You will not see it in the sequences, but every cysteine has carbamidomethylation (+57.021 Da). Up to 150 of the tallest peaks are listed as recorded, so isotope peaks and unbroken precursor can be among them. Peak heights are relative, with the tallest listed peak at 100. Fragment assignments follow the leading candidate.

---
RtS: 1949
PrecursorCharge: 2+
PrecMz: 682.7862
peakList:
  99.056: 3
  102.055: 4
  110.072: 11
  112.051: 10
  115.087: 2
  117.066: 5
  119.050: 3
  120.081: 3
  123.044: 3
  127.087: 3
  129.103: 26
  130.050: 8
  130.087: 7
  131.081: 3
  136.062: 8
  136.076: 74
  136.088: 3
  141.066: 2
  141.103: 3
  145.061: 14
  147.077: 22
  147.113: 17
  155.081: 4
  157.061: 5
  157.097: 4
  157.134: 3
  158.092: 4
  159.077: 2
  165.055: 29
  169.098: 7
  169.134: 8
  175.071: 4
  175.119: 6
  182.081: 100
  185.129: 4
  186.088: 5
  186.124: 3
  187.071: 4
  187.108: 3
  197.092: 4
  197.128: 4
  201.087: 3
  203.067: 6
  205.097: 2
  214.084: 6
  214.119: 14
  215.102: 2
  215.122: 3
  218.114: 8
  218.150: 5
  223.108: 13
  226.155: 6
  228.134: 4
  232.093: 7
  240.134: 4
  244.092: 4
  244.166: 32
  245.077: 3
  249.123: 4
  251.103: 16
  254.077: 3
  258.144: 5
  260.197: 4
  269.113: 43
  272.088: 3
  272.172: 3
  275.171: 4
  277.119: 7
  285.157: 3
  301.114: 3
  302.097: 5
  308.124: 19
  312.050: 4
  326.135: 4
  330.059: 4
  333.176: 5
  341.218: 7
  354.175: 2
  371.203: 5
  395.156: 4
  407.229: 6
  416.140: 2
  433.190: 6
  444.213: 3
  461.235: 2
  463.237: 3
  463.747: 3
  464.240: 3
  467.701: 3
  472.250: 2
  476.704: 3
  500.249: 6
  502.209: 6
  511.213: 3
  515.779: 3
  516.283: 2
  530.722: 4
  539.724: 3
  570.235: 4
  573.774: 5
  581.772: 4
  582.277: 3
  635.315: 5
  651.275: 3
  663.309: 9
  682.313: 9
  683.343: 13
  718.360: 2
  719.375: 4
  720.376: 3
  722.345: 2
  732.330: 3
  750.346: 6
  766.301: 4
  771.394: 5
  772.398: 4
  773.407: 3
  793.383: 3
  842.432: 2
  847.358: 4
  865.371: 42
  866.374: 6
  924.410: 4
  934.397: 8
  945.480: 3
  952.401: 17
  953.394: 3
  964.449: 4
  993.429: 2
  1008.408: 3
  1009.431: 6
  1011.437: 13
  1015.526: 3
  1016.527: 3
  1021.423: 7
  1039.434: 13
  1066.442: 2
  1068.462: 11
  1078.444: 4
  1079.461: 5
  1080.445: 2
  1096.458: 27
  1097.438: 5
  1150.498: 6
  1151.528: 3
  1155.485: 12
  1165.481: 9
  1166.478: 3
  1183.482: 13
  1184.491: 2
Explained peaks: y1 +Y 182.081 | y2 +S 269.113 | y3 +G 326.135 | b2 +VD 215.102 | b3 +R 371.203 | b4 +E 500.249 | b5 +Y 663.309 | b6 +S 750.346 | b7 +D 865.371 | b7^2 433.190 | b8 +S 952.401 | b8^2 476.704 | b9 +S 1039.434 | b10 +G 1096.458 | b11 +S 1183.482 | y2-H2O 251.103 | y3-H2O 308.124 | y4-H2O 395.156 | b2-H2O 197.092 | b3-NH3 354.175 | b6-H2O 732.330 | b7-H2O 847.358 | b8-H2O 934.397 | b8-H2O^2 467.701 | b9-H2O 1021.423 | b9-H2O^2 511.213 | b10-H2O 1078.444 | b10-H2O^2 539.724 | b11-H2O 1165.481 | a2 187.108 | a4 472.250 | a5 635.315 | a6 722.345 | a8 924.410 | a9 1011.437 | a10 1068.462 | a11 1155.485 | internal-SG-CO 117.066 | internal-SG 145.061 | internal-SS-CO 147.077 | internal-SS-H2O 157.061 | internal-SS 175.071 | internal-SD 203.067 | internal-SSG-H2O 214.084 | internal-SSG 232.093 | immonium E 102.055 | immonium Y 136.076 | b7 isotope 866.374 | b11-H2O isotope 1166.478 | b11 isotope 1184.491
First choice: VDREYSDSSGSY - very strong
Modified residues: none; Calculated monoisotopic mass: 1363.5528 Da; Backbone bonds with an ion: 10 of 11; Precursor neutral mass: 1363.558 Da; Order not shown by the fragments: V1-D2

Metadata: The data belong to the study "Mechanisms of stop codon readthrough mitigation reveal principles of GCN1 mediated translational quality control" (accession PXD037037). The study covers Caenorhabditis elegans and Homo sapiens. Proteolytic enzyme: trypsin. Mass spectrometer Q Exactive HF, fragmentation HCD.